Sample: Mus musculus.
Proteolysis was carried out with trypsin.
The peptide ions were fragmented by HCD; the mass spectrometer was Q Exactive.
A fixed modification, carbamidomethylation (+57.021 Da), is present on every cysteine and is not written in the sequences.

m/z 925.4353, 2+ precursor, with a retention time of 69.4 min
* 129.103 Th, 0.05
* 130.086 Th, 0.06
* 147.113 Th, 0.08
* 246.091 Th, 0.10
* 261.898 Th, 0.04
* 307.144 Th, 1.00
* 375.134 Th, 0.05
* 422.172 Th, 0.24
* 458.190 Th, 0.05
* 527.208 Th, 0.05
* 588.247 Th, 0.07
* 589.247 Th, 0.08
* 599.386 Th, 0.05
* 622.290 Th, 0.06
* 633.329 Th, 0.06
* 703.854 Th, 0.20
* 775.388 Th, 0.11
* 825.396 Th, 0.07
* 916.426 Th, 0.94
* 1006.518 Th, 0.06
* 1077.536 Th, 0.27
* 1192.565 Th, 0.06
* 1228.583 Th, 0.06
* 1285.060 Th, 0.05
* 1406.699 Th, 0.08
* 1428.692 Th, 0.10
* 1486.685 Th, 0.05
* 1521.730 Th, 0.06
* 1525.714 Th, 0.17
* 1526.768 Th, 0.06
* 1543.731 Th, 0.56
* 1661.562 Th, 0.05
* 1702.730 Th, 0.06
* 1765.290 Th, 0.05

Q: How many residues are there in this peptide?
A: Residues: 16.

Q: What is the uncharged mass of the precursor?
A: 1848.856 Da = 2 × (m/z − 1.00728).

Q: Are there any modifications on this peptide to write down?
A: None to report.

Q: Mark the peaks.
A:
147.11 y1
307.14 y2
422.17 y3
622.29 y5
1077.54 y9
1192.57 y10
1406.70 y12
703.85 y12²⁺
1521.73 y13
825.40 y14²⁺
1228.58 b11
1428.69 b13
1543.73 b14
129.10 y1-H2O
130.09 y1-NH3
527.21 b5-H2O
1525.71 b14-H2O
916.43 prec-H2O²⁺
375.13 internal VDC

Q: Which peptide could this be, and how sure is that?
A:
  EAQDTLDARVETVDCK, high

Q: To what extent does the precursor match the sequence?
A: By calculation the m/z is 925.4335, which means an error of +2.0 ppm.